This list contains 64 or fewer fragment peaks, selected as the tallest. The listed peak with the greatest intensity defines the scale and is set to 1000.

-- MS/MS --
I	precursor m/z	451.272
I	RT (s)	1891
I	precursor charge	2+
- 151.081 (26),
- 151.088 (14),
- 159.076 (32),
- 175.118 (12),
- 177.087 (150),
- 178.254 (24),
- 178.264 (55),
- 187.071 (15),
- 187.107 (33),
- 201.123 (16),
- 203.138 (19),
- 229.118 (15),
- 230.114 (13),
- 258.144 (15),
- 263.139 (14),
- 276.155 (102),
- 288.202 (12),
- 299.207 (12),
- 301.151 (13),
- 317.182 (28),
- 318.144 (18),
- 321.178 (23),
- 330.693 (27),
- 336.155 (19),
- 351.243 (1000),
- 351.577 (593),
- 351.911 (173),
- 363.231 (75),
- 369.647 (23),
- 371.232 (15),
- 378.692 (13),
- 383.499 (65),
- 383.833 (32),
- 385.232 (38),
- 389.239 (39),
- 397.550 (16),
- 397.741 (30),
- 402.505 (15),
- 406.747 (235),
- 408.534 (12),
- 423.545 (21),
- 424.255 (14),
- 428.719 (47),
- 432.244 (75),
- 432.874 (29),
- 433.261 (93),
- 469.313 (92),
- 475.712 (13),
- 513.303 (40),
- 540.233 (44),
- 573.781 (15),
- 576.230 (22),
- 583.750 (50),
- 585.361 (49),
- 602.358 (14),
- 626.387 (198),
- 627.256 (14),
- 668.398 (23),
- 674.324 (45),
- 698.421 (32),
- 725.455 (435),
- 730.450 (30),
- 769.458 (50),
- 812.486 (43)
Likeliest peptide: KSTPVIVSA (secure)
Monoisotopic mass: 900.5280 Da
Matched intensity: 33%
Bond coverage: 5 of 8
Measured neutral mass: 900.529 Da
Assignments:
159.076  y2-H2O
177.087  y2
258.144  y3-H2O
276.155  y3
317.182  b3
363.231  b7²⁺
371.232  y4-H2O
389.239  y4
397.741  b8-H2O²⁺
406.747  b8²⁺
513.303  b5
585.361  y6
626.387  b6
668.398  y7-H2O
725.455  b7
812.486  b8
Likely interfering peptide: VAKAVTQAL/2 at m/z 450.78, with y2 203.138, b3 299.207, y4 432.244, b5 469.313, b7 698.421, y7 730.450, b8 769.458

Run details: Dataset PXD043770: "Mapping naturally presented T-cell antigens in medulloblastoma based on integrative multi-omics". The sample originates from Homo sapiens. The analysis was done without digesting the sample with a protease. Setup: Orbitrap Fusion Lumos, CID.